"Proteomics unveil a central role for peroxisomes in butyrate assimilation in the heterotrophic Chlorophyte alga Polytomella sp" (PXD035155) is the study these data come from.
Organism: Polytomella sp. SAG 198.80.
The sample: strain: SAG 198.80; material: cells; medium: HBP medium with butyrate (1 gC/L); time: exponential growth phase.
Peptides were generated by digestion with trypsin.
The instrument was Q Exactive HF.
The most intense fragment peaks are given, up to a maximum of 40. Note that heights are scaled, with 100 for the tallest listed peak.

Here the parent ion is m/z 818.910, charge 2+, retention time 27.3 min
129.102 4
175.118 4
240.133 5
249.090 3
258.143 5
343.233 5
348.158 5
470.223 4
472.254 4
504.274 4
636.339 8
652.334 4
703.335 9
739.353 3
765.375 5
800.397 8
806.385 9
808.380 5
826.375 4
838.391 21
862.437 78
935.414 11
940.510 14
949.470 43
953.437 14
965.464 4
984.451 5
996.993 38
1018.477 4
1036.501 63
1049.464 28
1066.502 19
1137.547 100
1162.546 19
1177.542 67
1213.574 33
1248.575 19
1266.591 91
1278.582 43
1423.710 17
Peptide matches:
1) LSGLETSSPEFNVTR (almost certain)
PTMs: none
Monoisotopic mass: 1635.8104 Da
Intensity explained: 51%
Cleavages seen: 8 of 14
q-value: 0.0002
Observed mass: 1635.805 Da
Fragment ions: y1 (175.118) | b3-H2O (240.133) | b3 (258.143) | y4-NH3 (472.254) | y5 (636.339) | y7 (862.437) | y8 (949.470) | y9 (1036.501) | y10 (1137.547) | y11-H2O (1248.575) | y11 (1266.591)